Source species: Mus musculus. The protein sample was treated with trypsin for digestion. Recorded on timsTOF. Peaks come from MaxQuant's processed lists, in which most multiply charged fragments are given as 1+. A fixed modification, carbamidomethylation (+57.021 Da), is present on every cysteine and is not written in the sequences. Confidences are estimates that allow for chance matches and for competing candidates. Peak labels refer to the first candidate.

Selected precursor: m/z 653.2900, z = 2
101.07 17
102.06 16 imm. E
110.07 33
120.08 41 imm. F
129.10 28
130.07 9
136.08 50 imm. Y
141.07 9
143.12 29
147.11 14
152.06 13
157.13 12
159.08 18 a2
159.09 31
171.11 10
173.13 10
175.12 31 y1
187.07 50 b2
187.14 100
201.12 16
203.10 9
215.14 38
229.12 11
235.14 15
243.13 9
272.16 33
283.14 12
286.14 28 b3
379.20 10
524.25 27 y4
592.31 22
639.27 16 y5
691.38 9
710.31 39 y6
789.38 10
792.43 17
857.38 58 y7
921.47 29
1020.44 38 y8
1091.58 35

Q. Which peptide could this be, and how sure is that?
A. {"GEVYFADSFDR": "very strong"}

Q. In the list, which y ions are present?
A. y1, y4, y5, y6, y7 and y8.

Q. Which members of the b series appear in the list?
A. b2 and b3.